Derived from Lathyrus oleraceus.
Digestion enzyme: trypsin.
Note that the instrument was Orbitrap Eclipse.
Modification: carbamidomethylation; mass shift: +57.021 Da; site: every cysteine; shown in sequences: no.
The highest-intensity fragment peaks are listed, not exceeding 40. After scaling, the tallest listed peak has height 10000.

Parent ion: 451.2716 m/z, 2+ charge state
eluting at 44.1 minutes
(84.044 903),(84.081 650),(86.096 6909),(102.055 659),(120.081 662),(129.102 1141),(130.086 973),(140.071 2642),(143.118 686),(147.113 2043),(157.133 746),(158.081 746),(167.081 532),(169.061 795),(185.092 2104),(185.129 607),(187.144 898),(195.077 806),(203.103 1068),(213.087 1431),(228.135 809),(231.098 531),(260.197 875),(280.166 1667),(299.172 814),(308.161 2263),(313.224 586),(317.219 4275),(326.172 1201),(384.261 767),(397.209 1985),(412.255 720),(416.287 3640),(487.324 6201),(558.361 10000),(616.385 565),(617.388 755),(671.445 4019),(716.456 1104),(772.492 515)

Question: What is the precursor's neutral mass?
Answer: Take the m/z, subtract 1.00728, multiply what remains by 2, and you get 900.529 Da.

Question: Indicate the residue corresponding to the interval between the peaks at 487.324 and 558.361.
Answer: Gap: 71.037 | Match: alanine (A) | Residue mass: 71.037

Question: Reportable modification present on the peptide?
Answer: No, none to report.

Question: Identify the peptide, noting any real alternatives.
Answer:
- ETLAAVGLK, 0.99

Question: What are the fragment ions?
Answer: 147.113 y1, 260.197 y2, 317.219 y3, 416.287 y4, 487.324 y5, 558.361 y6, 671.445 y7, 772.492 y8, 231.098 b2, 129.102 y1-18, 130.086 y1-17, 213.087 b2-18, 326.172 b3-18, 397.209 b4-18, 102.055 a1, 203.103 a2, 157.133 LA-28 internal, 185.129 LA internal, 228.135 AVG internal, 299.172 AAVG internal, 84.044 imm(E-18), 84.081 imm(K-17), 86.096 imm(L/I)

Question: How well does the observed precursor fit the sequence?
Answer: Computed m/z 451.2713, giving +0.7 ppm error.

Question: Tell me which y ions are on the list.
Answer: y1, y2, y3, y4, y5, y6, y7 and y8.

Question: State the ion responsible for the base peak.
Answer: Assignment for m/z 558.361: y6, i.e. the last 6 residues (AAVGLK), charge 1+.